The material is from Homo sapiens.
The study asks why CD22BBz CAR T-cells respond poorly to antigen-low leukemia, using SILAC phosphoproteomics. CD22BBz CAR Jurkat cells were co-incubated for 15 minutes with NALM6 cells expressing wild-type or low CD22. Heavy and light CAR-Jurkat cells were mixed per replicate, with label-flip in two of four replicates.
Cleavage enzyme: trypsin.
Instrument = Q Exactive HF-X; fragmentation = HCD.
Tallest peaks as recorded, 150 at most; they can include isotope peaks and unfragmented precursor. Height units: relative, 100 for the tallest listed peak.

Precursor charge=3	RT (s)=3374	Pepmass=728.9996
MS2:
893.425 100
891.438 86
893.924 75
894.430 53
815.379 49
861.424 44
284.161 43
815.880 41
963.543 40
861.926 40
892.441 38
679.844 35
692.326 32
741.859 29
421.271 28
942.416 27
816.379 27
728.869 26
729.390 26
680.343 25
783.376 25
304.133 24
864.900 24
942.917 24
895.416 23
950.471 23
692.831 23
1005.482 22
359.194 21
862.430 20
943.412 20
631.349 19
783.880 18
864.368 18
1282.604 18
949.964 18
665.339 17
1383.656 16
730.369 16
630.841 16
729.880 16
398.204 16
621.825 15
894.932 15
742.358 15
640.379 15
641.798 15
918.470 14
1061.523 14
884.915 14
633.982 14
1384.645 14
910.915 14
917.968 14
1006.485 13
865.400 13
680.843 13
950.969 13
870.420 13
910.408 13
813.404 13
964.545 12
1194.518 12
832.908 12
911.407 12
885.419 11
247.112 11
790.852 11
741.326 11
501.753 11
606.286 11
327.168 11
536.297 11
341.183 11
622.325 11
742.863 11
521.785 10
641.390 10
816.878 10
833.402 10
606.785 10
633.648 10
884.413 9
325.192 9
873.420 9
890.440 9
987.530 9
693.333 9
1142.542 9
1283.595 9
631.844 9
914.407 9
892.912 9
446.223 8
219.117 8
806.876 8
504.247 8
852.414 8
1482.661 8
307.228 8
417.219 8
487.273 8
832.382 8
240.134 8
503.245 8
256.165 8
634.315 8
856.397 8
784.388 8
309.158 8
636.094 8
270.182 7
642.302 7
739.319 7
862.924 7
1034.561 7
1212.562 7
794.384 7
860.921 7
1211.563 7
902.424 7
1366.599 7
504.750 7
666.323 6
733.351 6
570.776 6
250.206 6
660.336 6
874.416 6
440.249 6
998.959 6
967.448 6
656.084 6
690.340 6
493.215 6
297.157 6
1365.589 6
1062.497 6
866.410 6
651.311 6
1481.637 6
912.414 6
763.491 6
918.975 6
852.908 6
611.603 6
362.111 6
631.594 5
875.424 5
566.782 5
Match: STIGVM(ox)VTAS(ph)HNPEEDNGVK(+4)
ID confidence: 98%
Runners-up: none in contention
Molecular formula: C86H138[2H]4N25O37PS
Bond coverage: 15 of 19
Taxon: Homo sapiens
Observed mass: 2183.977 Da
Residues whose order the peaks leave open: S1-T2, T8-S10, V19-K20
Fragment matches: 250.21 y2, 307.23 y3, 421.27 y4, 536.30 y5, 665.34 y6, 794.38 y7, 891.44 y8, 446.22 y8²⁺, 1005.48 y9, 503.25 y9²⁺, 1142.54 y10, 1481.64 y13, 790.85 y14²⁺, 864.37 y15²⁺, 942.42 y17²⁺, 998.96 y18²⁺, 359.19 b4, 873.42 y8-H2O, 1211.56 y11-H3PO4, 606.29 y11-H3PO4²⁺, 1282.60 y12-H3PO4, 641.80 y12-H3PO4²⁺, 1383.66 y13-H3PO4, 692.33 y13-H3PO4²⁺, 741.86 y14-H3PO4²⁺, 815.38 y15-H3PO4²⁺, 893.43 y17-H3PO4²⁺, 910.41 y17-CH4SO²⁺, 949.96 y18-H3PO4²⁺, 284.16 b3-H2O, 341.18 b4-H2O, 440.25 b5-H2O, 219.12 internal-VM(ox)-CO, 247.11 internal-VM(ox), 270.18 internal-IGV, 304.13 internal-GVM(ox), 417.22 internal-IGVM(ox), 606.79 y11-H3PO4²⁺ M+1, 642.30 y12-H3PO4²⁺ M+1, 692.83 y13-H3PO4²⁺ M+1, 693.33 y13-H3PO4²⁺ M+2, 742.36 y14-H3PO4²⁺ M+1, 742.86 y14-H3PO4²⁺ M+2, 815.88 y15-H3PO4²⁺ M+1, 816.38 y15-H3PO4²⁺ M+2, 816.88 y15-H3PO4²⁺ M+3, 874.42 y8-H2O M+1, 875.42 y8-H2O M+2, 892.44 y8 M+1, 893.92 y17-H3PO4²⁺ M+1, 894.43 y17-H3PO4²⁺ M+2, 894.93 y17-H3PO4²⁺ M+3, 910.92 y17-CH4SO²⁺ M+1, 942.92 y17²⁺ M+1, 943.41 y17²⁺ M+2, 950.47 y18-H3PO4²⁺ M+1, 950.97 y18-H3PO4²⁺ M+2, 1006.49 y9 M+1, 1212.56 y11-H3PO4 M+1